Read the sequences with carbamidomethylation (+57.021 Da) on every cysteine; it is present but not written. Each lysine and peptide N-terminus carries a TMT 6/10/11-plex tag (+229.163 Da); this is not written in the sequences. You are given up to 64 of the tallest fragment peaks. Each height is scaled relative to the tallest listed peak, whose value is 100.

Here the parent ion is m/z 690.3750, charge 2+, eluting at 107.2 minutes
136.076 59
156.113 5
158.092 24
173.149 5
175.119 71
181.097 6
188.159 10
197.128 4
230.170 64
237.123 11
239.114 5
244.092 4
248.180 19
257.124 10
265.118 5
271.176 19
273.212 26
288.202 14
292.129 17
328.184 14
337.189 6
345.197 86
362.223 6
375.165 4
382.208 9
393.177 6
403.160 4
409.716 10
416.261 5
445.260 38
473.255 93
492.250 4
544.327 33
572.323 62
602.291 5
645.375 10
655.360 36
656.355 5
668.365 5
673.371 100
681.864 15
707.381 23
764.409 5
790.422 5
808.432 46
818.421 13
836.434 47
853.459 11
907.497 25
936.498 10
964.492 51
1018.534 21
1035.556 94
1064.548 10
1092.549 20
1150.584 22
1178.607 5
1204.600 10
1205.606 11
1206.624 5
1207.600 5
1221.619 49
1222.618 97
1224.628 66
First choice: DQVTYQQLR
Certainty: 99%
Chemical formula: C57[13C]4H99N16[15N]O19
Precursor error: -3.9 ppm
Backbone bonds with an ion: 8 of 8
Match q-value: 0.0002
From protein: Epiplakin (EPPK1, P58107)
Position in protein: 1410-1418
Explained peaks: y1 175.12, y2 288.20, y3 416.26, y5 707.38, y6 808.43, y7 907.50, y8 1035.56, b1 345.20, b2 473.26, b3 572.32, b4 673.37, b5 836.43, b6 964.49, b7 1092.55, y1-NH3 158.09, y2-NH3 271.18, y6-H2O 790.42, y8-NH3 1018.53, b4-H2O 655.36, b5-H2O 818.42, a2 445.26, a4 645.38, a6 936.50, parent-NH3++ 681.86, TY-CO internal 237.12, QQ internal 257.12, TY internal 265.12, YQ internal 292.13, TYQ-H2O internal 375.17, TYQ internal 393.18, immonium Y 136.08, intact tag 230.17

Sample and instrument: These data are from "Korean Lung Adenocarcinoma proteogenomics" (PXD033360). Species sampled: Homo sapiens. Experimental condition: material: lung tissue; clinical group: never-smoker lung adenocarcinoma without EGFR or ALK alteration; extract: tryptic peptides, high-pH reversed-phase fraction, global proteome; fraction: 24. Proteolysis was carried out with trypsin. Fragmentation was carried out by HCD, with Q Exactive as the instrument.